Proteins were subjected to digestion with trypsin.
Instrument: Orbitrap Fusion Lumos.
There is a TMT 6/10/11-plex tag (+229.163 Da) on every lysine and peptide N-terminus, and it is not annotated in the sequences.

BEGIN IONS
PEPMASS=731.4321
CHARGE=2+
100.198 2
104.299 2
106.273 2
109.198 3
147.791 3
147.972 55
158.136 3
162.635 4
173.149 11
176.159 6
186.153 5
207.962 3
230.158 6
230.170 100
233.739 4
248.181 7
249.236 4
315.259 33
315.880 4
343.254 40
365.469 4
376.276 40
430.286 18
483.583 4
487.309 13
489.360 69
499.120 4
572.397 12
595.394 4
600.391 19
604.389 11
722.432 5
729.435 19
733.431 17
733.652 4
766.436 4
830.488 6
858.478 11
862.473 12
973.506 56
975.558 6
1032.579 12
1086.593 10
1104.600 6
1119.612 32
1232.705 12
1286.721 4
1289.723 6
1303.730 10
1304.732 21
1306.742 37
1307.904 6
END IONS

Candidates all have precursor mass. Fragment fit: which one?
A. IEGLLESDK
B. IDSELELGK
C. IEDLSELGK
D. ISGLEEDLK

Option D. Per candidate, the matched b and y ions number 4 for A, 4 for B, 4 for C and 16 for D.

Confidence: 99%
Peak annotations:
230.170 intact tag
315.259 a(1)
343.254 b(1)
376.276 y(1)
430.286 b(2)
487.309 b(3)
489.360 y(2)
572.397 a(4)
600.391 b(4)
604.389 y(3)
722.432 parent-H2O 2+
729.435 b(5)
733.431 y(4)
830.488 a(6)
858.478 b(6)
862.473 y(5)
973.506 b(7)
975.558 y(6)
1032.579 y(7)
1086.593 b(8)
1119.612 y(8)